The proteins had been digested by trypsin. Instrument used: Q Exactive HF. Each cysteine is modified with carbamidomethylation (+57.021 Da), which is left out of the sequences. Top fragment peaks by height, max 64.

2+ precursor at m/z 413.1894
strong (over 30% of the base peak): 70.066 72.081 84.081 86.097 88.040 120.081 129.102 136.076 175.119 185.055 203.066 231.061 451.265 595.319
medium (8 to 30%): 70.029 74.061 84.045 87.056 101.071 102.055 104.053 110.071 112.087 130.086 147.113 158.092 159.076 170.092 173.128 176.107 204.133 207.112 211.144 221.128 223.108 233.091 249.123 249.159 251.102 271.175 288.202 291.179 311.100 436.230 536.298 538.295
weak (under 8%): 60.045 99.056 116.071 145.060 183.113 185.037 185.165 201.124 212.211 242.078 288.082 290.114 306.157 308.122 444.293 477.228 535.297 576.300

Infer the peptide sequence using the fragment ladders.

Taking the precursor at m/z 413.1894 with its charge of 2+, we get a neutral mass of 824.364 Da.

Series: y; read from: C-terminus; start: water plus a proton (19.018):
y1 175.119: +156.101 = R
y2 288.202: +113.083 = L/I
y3 451.265: +163.063 = Y
y4 538.295: +87.030 = S
y5 595.319: +57.024 = G
Last y -> MH+ (whole peptide): 230.05 = a gap consistent with D + D

b-ion series, N-terminus onward, starting at 1.007 (a proton):
b2 231.061: +230.054 = a gap consistent with D + D
b3 288.082: +57.021 = G

Result: <gap 230.054>GSYLR, incomplete where a mass is shown. I and L are not distinguished.

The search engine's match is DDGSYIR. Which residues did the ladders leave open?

230.054 = DD (calculated 230.054)
Peptide mass: 824.366 Da (calculated).

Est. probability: 0.98
Identified fragments: 175.119 y1+, 288.202 y2+, 451.265 y3+, 538.295 y4+, 595.319 y5+, 231.061 b2+, 288.082 b3+, 158.092 y1-NH3+, 271.175 y2-NH3+, 88.040 a1+, 203.066 a2+, 145.060 int(GS), 223.108 int(SY-CO), 233.091 int(SY-H2O), 251.102 int(SY), 290.114 int(GSY-H2O), 308.122 int(GSY), 60.045 Imm-S, 86.097 Imm-L/I, 112.087 Imm-R-NH3, 136.076 Imm-Y